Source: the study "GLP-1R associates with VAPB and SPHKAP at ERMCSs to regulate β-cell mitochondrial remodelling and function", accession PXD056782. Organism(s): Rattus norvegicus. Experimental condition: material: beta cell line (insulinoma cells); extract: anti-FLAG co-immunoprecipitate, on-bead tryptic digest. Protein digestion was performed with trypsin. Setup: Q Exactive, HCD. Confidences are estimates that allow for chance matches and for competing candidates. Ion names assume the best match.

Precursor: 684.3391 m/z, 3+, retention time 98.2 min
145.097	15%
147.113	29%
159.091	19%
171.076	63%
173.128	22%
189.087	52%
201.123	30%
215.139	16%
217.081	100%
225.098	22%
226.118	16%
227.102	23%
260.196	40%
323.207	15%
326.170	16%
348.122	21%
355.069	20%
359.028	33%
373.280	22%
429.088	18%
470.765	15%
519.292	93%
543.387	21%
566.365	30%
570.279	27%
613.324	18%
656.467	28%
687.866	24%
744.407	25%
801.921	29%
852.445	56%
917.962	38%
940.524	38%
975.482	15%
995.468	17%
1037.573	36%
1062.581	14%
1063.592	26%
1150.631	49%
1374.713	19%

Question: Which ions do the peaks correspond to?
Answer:
b2: 217.08
y15²⁺: 852.45
a2: 189.09
y10: 1150.63
y2: 260.20
y16²⁺: 917.96
int(IS): 201.12
y1: 147.11
y14²⁺: 801.92
y6: 656.47
y9: 1063.59
y13²⁺: 744.41
y12²⁺: 687.87
int(IS-CO): 173.13
y3: 373.28
int(SH): 225.10
b3: 348.12
y5: 543.39
y12: 1374.71
y17²⁺: 975.48

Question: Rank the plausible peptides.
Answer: TDMTDISHSYEDLGLLLK
Confidence in the match: 99%
Also possible: nothing close